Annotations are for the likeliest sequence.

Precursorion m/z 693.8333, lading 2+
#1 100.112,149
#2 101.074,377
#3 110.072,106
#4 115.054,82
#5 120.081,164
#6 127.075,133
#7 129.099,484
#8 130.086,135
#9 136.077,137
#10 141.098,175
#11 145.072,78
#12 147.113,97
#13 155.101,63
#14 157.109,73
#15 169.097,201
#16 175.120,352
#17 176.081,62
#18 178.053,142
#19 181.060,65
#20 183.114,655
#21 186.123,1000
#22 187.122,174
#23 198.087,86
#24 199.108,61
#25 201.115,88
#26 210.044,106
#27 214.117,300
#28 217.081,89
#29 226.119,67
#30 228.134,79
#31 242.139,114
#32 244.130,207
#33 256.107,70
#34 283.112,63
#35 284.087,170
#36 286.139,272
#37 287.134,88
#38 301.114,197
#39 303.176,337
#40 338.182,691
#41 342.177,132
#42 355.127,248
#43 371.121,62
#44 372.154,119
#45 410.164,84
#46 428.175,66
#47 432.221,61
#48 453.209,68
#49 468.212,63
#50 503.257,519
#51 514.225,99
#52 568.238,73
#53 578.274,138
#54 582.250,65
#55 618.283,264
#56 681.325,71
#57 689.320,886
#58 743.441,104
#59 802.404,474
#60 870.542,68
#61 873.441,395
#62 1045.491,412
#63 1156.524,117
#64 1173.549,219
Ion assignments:
mz,ion
175.12,y1 +R
303.18,y2 +Q
432.22,y3 +E
503.26,y4 +A
618.28,y5 +D
689.32,y6 +A
802.40,y7 +I
873.44,y8 +A
1045.49,y9 +D(+57.02)
1173.55,y10 +Q
214.12,b2 +NV
342.18,b3 +Q
514.23,b4 +D(+57.02)
157.11,y1-H2O
1156.52,y10-NH3
578.27,y10-H2O(2+)
568.24,b5-NH3
681.33,b6-NH3
186.12,a2
228.13,int(VQ)
301.11,int(QD(+57.02))
372.15,int(QD(+57.02)A)
Peptide call: NVQD(+57.02)AIADAEQR [fairly confident, 90%]
Modified residues: carbamidomethylation on D4
Precursor error: -1.1 ppm
Share of listed intensity explained: 49%
Bonds covered: 10 of 11
Protein match: Keratin, type II cytoskeletal 2 epidermal (KRT2, P35908)
Measured neutral mass: 1385.652 Da
Order not shown by the fragments: N1-V2

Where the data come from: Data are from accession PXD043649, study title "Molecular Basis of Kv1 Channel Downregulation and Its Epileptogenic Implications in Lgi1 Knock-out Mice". Sample source (organism): Mus musculus. The sample: extract: anti-Kv1.2 immunoprecipitate (CHAPS-solubilised). Proteins were cut into peptides with trypsin. Instrument = Q Exactive.